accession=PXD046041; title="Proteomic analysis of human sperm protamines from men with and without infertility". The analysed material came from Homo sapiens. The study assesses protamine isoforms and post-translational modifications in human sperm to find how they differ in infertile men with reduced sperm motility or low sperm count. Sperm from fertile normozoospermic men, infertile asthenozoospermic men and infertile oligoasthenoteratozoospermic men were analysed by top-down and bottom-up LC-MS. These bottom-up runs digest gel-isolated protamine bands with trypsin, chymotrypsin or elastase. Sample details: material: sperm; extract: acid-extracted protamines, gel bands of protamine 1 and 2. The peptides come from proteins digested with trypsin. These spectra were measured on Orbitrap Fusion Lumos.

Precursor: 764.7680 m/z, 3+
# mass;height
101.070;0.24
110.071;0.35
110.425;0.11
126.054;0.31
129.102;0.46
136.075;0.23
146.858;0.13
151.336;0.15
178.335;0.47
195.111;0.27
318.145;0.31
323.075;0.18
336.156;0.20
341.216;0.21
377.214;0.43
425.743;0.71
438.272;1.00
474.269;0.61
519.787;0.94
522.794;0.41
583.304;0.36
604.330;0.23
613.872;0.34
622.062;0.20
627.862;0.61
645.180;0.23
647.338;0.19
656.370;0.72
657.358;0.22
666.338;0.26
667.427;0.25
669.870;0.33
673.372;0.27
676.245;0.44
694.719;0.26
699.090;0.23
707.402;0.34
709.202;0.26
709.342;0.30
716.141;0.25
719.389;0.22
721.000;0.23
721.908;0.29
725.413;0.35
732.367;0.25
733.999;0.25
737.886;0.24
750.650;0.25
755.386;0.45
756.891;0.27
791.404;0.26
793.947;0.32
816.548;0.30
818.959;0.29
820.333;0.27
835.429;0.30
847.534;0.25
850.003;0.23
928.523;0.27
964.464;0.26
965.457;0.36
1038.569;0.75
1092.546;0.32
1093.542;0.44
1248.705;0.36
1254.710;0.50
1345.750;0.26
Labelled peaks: 341.216 y_3, 438.272 y_4, 707.402 y_7, 1038.569 y_10, 519.787 y_10++, 1248.705 y_12, 1345.750 y_13, 721.908 y_14++, 818.959 y_16++, 656.370 b_5, 377.214 b_6++, 425.743 b_7++, 474.269 b_8++, 522.794 b_9++, 1254.710 b_11, 627.862 b_11++, 129.102 y_1-H2O, 195.111 int(PP), 110.071 immonium H
Matches: {"REEIKPPPPPLPPHPATPPPK": "90%"}
Chemical formula: C108H170N28O27
Calculated monoisotopic mass: 2291.2790 Da
Bond coverage: 9 of 20
Species: Homo sapiens
Termini: one end was not made by the enzyme
Order not shown by the fragments: R1-K5, P10-L11, P12-H14, P15-T17, P19-K21